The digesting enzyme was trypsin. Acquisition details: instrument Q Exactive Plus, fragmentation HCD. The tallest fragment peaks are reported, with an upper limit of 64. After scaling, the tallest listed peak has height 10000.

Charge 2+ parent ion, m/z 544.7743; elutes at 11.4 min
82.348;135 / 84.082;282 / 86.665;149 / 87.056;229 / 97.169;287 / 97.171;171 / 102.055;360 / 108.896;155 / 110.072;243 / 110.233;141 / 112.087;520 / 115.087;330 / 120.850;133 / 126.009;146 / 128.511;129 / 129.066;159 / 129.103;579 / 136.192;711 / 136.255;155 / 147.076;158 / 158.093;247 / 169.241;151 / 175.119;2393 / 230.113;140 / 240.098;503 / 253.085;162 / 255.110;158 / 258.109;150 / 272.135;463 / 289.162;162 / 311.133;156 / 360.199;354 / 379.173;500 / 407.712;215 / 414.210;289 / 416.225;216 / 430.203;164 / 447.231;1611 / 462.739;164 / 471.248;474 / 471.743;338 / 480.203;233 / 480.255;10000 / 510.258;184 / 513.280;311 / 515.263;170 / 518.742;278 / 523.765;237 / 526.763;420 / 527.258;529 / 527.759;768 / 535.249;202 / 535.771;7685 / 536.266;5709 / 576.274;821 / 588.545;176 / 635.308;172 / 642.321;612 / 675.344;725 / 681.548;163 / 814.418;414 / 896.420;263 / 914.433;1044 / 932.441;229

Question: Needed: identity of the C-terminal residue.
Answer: R, arginine.

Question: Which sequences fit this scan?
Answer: EQRVESANR
Conf.: confident

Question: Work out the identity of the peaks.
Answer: 480.255 is y8^2; 535.771 is parent-18^2; 536.266 is parent-17^2; 175.119 is y1; 447.231 is y4; 914.433 is b8; 576.274 is y5; 675.344 is y6; 642.321 is b5; 112.087 is immonium R-17; 240.098 is b2-18; 471.248 is y8-18^2; 272.135 is y2-17; 814.418 is y7-17; 102.055 is a1; 360.199 is y3; 471.743 is y8-17^2; 513.280 is b4; 414.210 is b3; 896.420 is b8-18; 158.093 is y1-17; 87.056 is immonium N; 416.225 is y7^2; 407.712 is y7-17^2; 430.203 is y4-17; 289.162 is y2; 258.109 is b2; 230.113 is a2

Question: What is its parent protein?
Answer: Bifunctional glutamate/proline--tRNA ligase (GluProRS, P28668), residues 310 to 318.